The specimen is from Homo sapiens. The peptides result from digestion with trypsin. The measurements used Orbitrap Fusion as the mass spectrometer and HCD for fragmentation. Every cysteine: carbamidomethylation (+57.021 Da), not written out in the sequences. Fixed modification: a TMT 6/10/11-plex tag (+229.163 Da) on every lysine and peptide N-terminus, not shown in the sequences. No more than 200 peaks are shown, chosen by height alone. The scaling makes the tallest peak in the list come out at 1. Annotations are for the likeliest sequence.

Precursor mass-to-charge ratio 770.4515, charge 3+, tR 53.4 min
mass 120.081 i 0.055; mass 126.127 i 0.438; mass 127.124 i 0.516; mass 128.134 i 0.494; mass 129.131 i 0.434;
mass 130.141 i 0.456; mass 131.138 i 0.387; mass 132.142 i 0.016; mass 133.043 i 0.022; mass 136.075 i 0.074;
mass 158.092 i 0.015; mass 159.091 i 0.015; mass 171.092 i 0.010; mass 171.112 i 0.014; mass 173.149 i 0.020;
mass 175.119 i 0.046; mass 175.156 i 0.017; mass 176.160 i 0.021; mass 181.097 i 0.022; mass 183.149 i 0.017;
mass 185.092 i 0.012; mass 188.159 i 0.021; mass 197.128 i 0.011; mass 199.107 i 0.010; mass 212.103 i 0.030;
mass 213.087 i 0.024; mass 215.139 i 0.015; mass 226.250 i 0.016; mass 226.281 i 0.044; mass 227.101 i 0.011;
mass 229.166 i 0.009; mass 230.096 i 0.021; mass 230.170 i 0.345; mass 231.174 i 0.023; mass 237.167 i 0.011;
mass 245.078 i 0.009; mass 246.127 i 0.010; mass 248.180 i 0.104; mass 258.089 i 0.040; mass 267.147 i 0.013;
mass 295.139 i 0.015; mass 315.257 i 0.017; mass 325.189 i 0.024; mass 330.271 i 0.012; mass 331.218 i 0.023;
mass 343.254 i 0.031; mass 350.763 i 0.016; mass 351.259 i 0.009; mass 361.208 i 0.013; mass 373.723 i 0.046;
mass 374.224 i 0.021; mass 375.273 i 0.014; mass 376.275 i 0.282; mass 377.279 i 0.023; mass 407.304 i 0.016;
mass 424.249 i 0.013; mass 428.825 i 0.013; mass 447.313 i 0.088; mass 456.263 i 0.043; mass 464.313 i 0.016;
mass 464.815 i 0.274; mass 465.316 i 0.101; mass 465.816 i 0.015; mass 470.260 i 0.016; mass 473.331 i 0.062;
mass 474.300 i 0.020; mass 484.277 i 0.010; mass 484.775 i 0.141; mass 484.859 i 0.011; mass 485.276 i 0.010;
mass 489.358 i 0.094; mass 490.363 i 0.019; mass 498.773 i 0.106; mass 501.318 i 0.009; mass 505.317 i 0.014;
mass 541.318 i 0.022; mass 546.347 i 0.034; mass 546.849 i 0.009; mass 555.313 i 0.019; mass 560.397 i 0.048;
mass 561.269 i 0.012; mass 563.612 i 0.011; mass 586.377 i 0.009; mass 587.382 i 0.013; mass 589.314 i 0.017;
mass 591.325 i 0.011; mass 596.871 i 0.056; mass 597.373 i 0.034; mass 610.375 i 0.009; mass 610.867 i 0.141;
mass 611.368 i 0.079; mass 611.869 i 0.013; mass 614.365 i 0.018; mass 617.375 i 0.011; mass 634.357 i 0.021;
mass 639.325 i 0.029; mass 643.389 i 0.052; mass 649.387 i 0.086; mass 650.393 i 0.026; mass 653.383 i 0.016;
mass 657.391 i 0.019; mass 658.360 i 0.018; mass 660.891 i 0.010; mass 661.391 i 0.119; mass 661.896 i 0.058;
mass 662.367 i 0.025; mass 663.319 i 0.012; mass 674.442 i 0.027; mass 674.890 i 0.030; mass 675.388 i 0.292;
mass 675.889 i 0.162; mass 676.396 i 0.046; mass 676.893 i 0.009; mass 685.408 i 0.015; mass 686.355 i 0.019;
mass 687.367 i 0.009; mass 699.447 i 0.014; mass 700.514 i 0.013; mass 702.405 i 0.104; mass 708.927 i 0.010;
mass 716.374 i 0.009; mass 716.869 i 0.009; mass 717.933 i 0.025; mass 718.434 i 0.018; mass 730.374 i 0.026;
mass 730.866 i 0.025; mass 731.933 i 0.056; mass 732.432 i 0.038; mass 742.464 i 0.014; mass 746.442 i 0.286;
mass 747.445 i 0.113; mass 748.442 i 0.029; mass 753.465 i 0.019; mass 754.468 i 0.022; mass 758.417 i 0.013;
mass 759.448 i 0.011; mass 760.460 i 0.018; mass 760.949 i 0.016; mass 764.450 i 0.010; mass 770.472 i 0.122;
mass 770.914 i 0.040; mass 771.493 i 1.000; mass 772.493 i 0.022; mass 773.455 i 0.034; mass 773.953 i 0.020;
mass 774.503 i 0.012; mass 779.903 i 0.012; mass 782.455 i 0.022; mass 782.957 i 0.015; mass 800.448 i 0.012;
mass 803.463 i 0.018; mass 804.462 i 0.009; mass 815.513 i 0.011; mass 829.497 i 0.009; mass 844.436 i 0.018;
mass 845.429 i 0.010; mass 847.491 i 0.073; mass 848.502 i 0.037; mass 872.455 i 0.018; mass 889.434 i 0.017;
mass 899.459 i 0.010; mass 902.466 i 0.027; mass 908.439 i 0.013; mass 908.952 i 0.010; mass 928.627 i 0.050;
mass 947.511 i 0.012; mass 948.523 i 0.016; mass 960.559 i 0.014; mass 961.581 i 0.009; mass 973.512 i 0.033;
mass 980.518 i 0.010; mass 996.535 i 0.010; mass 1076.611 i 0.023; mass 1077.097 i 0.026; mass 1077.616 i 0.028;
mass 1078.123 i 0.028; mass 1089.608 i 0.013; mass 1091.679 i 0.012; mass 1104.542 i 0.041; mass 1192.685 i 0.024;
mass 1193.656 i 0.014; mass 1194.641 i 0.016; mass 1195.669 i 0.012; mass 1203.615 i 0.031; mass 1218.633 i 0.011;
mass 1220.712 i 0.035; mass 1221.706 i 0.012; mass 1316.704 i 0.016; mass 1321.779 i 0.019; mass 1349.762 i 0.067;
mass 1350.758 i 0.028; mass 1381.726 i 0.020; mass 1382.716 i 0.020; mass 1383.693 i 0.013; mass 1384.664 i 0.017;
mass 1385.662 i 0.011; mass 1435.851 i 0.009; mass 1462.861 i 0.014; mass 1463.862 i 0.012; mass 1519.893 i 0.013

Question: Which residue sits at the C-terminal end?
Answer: K (lysine).

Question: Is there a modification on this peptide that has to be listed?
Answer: Nope.

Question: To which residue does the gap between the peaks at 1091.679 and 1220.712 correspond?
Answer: That is a gap of 129.033, so it matches glutamate (E) (residue mass 129.043).

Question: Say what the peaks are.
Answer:
376.275: y(1)
489.358: y(2)
649.387: y(3)
746.442: y(4)
373.723: y(4)++
847.491: y(5)
424.249: y(5)++
960.559: y(6)
1089.608: y(7)
1381.726: y(9)
343.254: b(1)
700.514: b(2)
350.763: b(2)++
407.304: b(3)++
928.627: b(4)
464.815: b(4)++
1091.679: b(5)
546.347: b(5)++
1220.712: b(6)
610.867: b(6)++
1349.762: b(7)
675.388: b(7)++
1462.861: b(8)
731.933: b(8)++
782.455: b(9)++
773.455: b(9)-H2O++
315.257: a(1)
1321.779: a(7)
764.450: parent-H2O+++
171.112: int. TP-CO
181.097: int. TP-H2O
197.128: int. IT-H2O
199.107: int. TP
215.139: int. IT
230.096: int. PC-CO
258.089: int. PC
586.377: int. KLD
133.043: imm C(cam)
136.075: imm Y
230.170: whole tag
126.127: tag reporter
127.124: tag reporter
128.134: tag reporter
129.131: tag reporter
130.141: tag reporter
131.138: tag reporter
132.142: tag reporter isotope
231.174: whole tag isotope
374.224: y(4)++ isotope
377.279: y(1) isotope
465.316: b(4)++ isotope
465.816: b(4)++ 2nd isotope
490.363: y(2) isotope
546.849: b(5)++ isotope
611.368: b(6)++ isotope
611.869: b(6)++ 2nd isotope
650.393: y(3) isotope
675.889: b(7)++ isotope
676.396: b(7)++ 2nd isotope
676.893: b(7)++ 3rd isotope
732.432: b(8)++ isotope
747.445: y(4) isotope
748.442: y(4) 2nd isotope
773.953: b(9)-H2O++ isotope
782.957: b(9)++ isotope
848.502: y(5) isotope
1221.706: b(6) isotope
1350.758: b(7) isotope
1463.862: b(8) isotope

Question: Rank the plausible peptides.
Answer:
1. LKLDYEEITPCLK, probability 0.99

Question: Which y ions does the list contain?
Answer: y1, y2, y3, y4, y5, y6, y7 and y9.

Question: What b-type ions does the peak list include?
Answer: b1, b2, b3, b4, b5, b6, b7, b8 and b9.

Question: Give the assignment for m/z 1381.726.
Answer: m/z 1381.726 = y(9); the last 9 residues (YEEITPCLK), charge 1+.

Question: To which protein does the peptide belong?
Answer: TBC1 domain family member 1 (TBC1D1, Q86TI0), residues 756 to 768.